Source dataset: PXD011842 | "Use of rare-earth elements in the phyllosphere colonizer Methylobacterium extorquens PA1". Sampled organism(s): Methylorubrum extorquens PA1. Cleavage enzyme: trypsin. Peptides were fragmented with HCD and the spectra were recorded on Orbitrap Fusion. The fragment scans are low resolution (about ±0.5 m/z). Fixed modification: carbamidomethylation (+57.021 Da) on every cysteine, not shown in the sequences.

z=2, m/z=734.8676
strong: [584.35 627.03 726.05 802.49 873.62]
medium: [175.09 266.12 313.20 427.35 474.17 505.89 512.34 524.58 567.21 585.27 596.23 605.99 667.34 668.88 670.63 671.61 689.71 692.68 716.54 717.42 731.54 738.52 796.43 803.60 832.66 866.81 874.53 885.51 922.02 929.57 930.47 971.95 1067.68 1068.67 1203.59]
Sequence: TDGQGHAAFPAGLAR
Assignment confidence: firm
Alternatives: none
Elemental formula: C63H97N21O20
Monoisotopic mass: 1467.7219 Da
Precursor mass error: -0.8 ppm
Explained intensity: 55%
Bond coverage: 8 of 14
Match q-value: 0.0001
Source protein: Alpha-2-macroglobulin family protein (KEC54_08140, A0AAX3WL24)
Location: 481-495
Observed mass: 1467.721 Da
Peak identities: {"175.09": "y1 +R", "584.35": "y6", "731.54": "y7 +F", "802.49": "y8 +A", "873.62": "y9 +A", "505.89": "y10++ +H", "1067.68": "y11 +G", "627.03": "y13++ +GQ", "596.23": "b6", "667.34": "b7 +A", "738.52": "b8 +A", "885.51": "b9 +F", "726.05": "precursor-H2O++", "585.27": "y6 iso1", "803.60": "y8 iso1", "874.53": "y9 iso1", "1068.67": "y11 iso1"}